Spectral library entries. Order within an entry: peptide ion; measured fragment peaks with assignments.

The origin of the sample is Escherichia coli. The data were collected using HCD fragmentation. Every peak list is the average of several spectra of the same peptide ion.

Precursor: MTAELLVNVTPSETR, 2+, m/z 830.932
[
124.4854[134]
124.4954[226]
124.5123[289]
124.5259[287]
124.5325[124]
136.0756[428]
169.1333[125]
175.1188[248] y1
187.1438[323]
201.0868[129] AE internal
215.0847[149] b2-H2O
215.1388[183]
233.0951[134] b2
272.1710[134]
276.1663[301] y2
286.1215[225] b3-H2O
301.7822[241]
302.1341[184] TAE internal
314.1703[203] AEL internal
364.2336[129]
400.2297[314]
415.2177[204] TAEL internal
433.1744[282] b4
514.2731[162]
546.2588[208] b5
589.2934[537] y5
659.3425[135] b6
661.3400[140]
690.3409[565] y6
789.4093[259] y7
903.4522[999] y8
1002.5203[880] y9
1075.5331[154]
1115.6042[575] y10
1119.5903[121]
1120.5944[170]
1228.6881[201] y11
1315.7087[154]
1316.7140[353]
1317.7157[454]
]
Reliability: 0.99

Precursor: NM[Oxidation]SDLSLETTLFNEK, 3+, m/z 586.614
[
129.1021[845] y1-H2O
130.0645[139]
130.0861[354] y1-NH3
133.0851[95]
136.0756[957]
143.1174[99]
147.1123[502] y1
159.0913[168]
169.1333[124]
173.1284[83]
175.1188[161]
181.0603[173]
183.1494[120]
185.0917[130]
187.1437[151]
197.1289[126]
199.1801[104]
215.1389[190]
229.1181[93]
233.1643[124]
258.1440[87] y2-H2O
262.0860[121] b2
276.1554[74] y2
390.1985[204] y3
428.2605[92]
464.1441[214] b4
515.3552[104]
537.2662[566] y4
544.3322[999]
569.2620[180]
646.2502[174] b6-H2O
650.3473[441] y5
664.2571[80] b6
687.4387[218]
751.3977[291] y6
788.4858[334]
852.4411[388] y7
862.4062[78]
873.4041[420]
963.4783[108] y8-H2O
]
Reliability: 0.99

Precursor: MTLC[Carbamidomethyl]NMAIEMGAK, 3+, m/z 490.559
[
102.0552[134] immonium E
104.0531[572] immonium M
110.0715[395]
120.0808[356]
124.5128[118]
124.5255[183]
124.5339[120]
124.5436[187]
124.5567[209]
124.5711[137]
129.1023[356] y1-H2O
130.0651[561]
130.0862[177] y1-NH3
147.1126[406] y1
157.1335[129]
159.0915[999]
160.0791[157]
200.1390[183] y2-H2O
215.0847[130] b2-H2O
218.1494[116] y2
226.1547[135]
233.0951[151] b2
244.1653[905]
275.0802[142]
275.1709[325] y3
276.1451[152]
296.1500[187]
301.7755[134]
324.1448[458]
328.1684[146] b3-H2O
405.2027[157]
406.2108[442] y4
423.2131[213]
488.2858[439]
517.2428[138] y5-H2O
535.2537[410] y5
551.2715[334]
620.2518[227] b5
648.3373[531] y6
719.3752[296] y7
]
Reliability: 0.99

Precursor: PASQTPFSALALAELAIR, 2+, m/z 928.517
[
129.1022[102]
136.0759[98]
141.1024[192] a2
147.1130[74]
157.0972[112]
169.0973[303] b2
169.1336[168]
175.1191[326] y1
197.1285[159]
201.1235[83]
211.1443[82]
215.1390[60]
216.0980[151] SQ internal
217.1341[74]
238.1189[71] b3-H2O
256.1293[220] b3
256.1655[191] ALA internal
258.1563[223]
273.1558[100]
299.1353[88] SQT-H2O internal
317.1460[64] SQT internal
322.1545[110]
332.1611[58] PFS internal
356.1930[62] a4
366.1776[109] b4-H2O
384.1879[181] b4
403.1981[63] PFSA internal
467.2248[205] b5-H2O
472.3243[104] y4
485.2368[148] b5
672.4059[100] y6
785.4902[95] y7
856.5268[165] y8
969.6102[140] y9
1040.6470[123] y10
1127.6794[165] y11
1274.7499[94] y12
1371.8011[999] y13
1422.7008[109]
1472.8492[147] y14
]
Reliability: 0.99